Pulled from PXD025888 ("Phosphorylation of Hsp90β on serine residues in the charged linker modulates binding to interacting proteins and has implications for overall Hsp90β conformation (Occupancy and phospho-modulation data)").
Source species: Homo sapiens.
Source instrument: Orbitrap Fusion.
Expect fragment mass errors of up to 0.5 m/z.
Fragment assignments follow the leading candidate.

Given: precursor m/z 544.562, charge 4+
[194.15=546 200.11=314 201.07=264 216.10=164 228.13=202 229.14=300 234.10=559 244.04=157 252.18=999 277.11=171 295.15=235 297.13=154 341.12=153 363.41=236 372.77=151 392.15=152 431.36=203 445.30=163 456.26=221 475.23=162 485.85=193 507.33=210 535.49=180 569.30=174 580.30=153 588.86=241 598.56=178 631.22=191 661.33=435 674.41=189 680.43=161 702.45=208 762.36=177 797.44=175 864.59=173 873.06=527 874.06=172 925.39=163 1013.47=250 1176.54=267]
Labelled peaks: 216.10 b4 2+; 234.10 y2-H2O; 252.18 y2; 277.11 b3-H2O; 295.15 b3; 431.36 b4; 445.30 y4; 507.33 y9 2+; 580.30 y10-NH3 2+ or y10-H2O 2+; 588.86 y10 2+; 661.33 y6; 674.41 b18 3+ or y18-H2O 3+; 680.43 y18 3+; 702.45 y12 2+; 797.44 y7; 873.06 y15 2+; 1013.47 y9; 1176.54 y10
Ranking:
* K(+8.01)TGK(+8.01)PMINLYTDK(+8.01)DTGK(+8.01)PK(+8.01) | confident
Chemical formula: C64[13C]30H159N15[15N]10O29S
Backbone bonds with an ion: 10 of 18
Order taken from the database: T2-G3, P5-I7, N8-L9, T11-D12, D14-T15, G16-K17, P18-K19